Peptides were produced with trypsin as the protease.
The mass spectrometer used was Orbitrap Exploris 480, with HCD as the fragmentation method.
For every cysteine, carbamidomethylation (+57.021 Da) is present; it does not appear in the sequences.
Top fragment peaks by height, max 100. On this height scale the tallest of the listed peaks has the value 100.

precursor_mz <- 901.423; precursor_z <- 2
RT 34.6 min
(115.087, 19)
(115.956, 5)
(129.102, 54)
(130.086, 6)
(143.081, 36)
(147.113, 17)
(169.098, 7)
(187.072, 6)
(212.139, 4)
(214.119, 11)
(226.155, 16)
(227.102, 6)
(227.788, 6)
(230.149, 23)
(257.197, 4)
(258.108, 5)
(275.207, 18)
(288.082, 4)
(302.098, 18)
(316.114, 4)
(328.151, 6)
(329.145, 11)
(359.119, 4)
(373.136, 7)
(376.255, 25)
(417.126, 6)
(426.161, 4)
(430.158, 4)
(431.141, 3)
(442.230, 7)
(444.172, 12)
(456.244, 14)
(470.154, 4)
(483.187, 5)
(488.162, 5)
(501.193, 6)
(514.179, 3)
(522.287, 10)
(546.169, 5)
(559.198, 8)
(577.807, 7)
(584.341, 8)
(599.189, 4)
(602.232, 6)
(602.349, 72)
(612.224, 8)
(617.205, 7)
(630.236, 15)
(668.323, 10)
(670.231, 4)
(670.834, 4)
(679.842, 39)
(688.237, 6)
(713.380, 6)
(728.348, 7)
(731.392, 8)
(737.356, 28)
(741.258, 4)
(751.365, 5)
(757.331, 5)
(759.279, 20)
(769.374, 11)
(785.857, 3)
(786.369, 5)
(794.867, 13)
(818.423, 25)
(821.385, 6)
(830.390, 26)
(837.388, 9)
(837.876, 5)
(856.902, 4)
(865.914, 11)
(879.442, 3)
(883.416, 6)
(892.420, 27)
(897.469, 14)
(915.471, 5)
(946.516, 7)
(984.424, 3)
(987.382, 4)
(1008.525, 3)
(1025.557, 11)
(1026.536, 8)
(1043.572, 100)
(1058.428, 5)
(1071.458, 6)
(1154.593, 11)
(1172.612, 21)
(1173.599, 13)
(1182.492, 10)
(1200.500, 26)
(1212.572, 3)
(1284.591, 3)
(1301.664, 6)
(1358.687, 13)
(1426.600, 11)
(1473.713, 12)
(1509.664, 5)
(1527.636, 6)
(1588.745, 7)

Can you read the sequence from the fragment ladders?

The 2+ precursor at m/z 901.423 corresponds to a neutral mass of 1800.831 Da.

From a start of water plus a proton (19.018), the y ions read from the C-terminal end:
y1 147.113: +128.095 = K
y2 275.207: +128.094 = K
y3 376.255: +101.048 = T
y5 602.349: +226.094 = a gap that may be E + P (this step gives no order)
y6 731.392: +129.043 = E
y7 818.423: +87.031 = S
y8 946.516: +128.093 = K
y9 1043.572: +97.056 = P
y10 1172.612: +129.040 = E
y11 1301.664: +129.052 = E
y12 1358.687: +57.023 = G
y13 1473.713: +115.026 = D
Delta (MH+ - last y): 328.13 = unidentified residues

b series, read from the N-terminus, beginning at a proton (1.007):
b2 143.081: +142.074 = a mass that would fit A + A
b3 214.119: +71.038 = A
b4 329.145: +115.026 = D
b5 444.172: +115.027 = D
b6 501.193: +57.021 = G
b7 630.236: +129.043 = E
b8 759.279: +129.043 = E
b10 984.424: +225.145 = a gap that may be K + P (this step gives no order)
b11 1071.458: +87.034 = S
b12 1200.500: +129.042 = E
b14 1426.600: +226.100 = a gap that may be E + P (this step gives no order)
b15 1527.636: +101.036 = T
MH+ minus water minus the last b ion: 256.19 = a mass that would fit K + K

So far the sequence reads <gap 142.074>ADDGEEPKSE<gap 226.100>TKK, with masses in place of the unread parts.

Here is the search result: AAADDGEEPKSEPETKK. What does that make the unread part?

142.074: AA, 142.074 by calculation
226.100: PE, 226.095 by calculation
Its calculated mass is 1800.838 Da, and the precursor gives 1800.831.

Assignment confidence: 99%
Assignments:
a2 115.087
y1-H2O 129.102
y1-NH3 130.086
b2 143.081
y1 147.113
internal-AD 187.072
internal-TK-H2O 212.139
b3 214.119
internal-PK 226.155
internal-EP 227.102
internal-TK 230.149
y2-H2O 257.197
internal-AAD 258.108
y2 275.207
internal-DDG 288.082
internal-ADD 302.098
internal-GEE 316.114
internal-PET 328.151
b4 329.145
internal-ADDG 359.119
internal-AADD 373.136
y3 376.255
internal-DDGE 417.126
b5-H2O 426.161
internal-DGEE 431.141
internal-EPKS 442.230
b5 444.172
internal-PETK 456.244
b6-H2O 483.187
b6 501.193
y9++ 522.287
y10-H2O++ 577.807
y5-H2O 584.341
y5 602.349
b7-H2O 612.224
b7 630.236
internal-PKSEPE 668.323
y12-H2O++ 670.834
y12++ 679.842
y6-H2O 713.380
y13-H2O++ 728.348
y6 731.392
y13++ 737.356
b8 759.279
y14-H2O++ 785.857
y14++ 794.867
y7 818.423
y15-H2O++ 821.385
y15++ 830.390
y16-H2O++ 856.902
y16++ 865.914
precursor-H2O++ 892.420
y8 946.516
b10 984.424
y9-H2O 1025.557
y9-NH3 1026.536
y9 1043.572
b11 1071.458
y10-H2O 1154.593
y10 1172.612
b12-H2O 1182.492
b12 1200.500
y11 1301.664
y12 1358.687
b14 1426.600
y13 1473.713
b15 1527.636